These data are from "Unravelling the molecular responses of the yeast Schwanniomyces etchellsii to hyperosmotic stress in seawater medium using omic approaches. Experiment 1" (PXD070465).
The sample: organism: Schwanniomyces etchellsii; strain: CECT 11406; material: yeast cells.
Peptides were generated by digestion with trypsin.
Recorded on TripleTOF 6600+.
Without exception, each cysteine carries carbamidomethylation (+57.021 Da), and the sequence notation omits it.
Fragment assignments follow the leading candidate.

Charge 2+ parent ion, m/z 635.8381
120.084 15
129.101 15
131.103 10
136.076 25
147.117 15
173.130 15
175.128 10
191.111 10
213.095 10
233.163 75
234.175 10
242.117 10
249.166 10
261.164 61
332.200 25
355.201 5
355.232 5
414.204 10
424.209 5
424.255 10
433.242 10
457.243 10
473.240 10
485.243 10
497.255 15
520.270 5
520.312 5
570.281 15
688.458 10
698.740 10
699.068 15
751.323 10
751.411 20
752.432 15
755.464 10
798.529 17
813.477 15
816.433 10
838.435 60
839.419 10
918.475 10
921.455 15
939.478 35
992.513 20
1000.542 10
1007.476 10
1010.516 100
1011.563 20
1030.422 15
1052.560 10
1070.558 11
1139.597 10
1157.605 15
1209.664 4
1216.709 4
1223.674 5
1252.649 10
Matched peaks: 1010.52 [y_10], 233.16 [a_2], 261.16 [b_2], 838.44 [y_8], 939.48 [y_9], 332.20 [b_3], 751.41 [y_7], 992.51 [y_10-H2O], 120.08 [immonium F], 129.10 [y_1-H2O], 497.26 [y_10-NH3(2+)], 570.28 [y_11-H2O(2+)], 921.46 [y_9-H2O], 1157.61 [y_11], 433.24 [b_4], 1139.60 [y_11-H2O], 520.27 [b_5]
Best candidate: LFATSGTADFIK (good, 90%)
Calculated monoisotopic mass: 1269.6605 Da
Precursor error: +0.9 ppm
Matched intensity: 54%
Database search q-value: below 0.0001
Neutral mass: 1269.662 Da